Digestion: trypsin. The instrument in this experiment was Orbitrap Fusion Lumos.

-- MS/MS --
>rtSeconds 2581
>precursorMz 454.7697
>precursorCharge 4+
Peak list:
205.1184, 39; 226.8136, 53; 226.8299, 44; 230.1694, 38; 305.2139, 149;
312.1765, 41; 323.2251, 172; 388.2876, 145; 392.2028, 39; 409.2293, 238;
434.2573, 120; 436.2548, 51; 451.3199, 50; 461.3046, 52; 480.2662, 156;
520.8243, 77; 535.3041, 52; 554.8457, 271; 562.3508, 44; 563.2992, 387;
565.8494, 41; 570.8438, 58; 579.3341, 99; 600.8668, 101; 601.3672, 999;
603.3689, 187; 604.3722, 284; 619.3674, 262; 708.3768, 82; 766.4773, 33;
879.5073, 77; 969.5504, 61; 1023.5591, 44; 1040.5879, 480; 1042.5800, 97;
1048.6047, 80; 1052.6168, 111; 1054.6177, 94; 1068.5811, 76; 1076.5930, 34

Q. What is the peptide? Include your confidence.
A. [TMTpro]-EEIK[TMTpro]EVAPHR (prob. 0.99)

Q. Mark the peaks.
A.
312.1765,y2
409.2293,y3
205.1184,y3^2
480.2662,y4
579.3341,y5
708.3768,y6
570.8438,y7^2
434.2573,b1
563.2992,b2
554.8457,b4^2
619.3674,b5^2
392.2028,y3-NH3
535.3041,a2
305.2139,whole tag

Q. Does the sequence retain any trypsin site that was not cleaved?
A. 1 in total, after K4.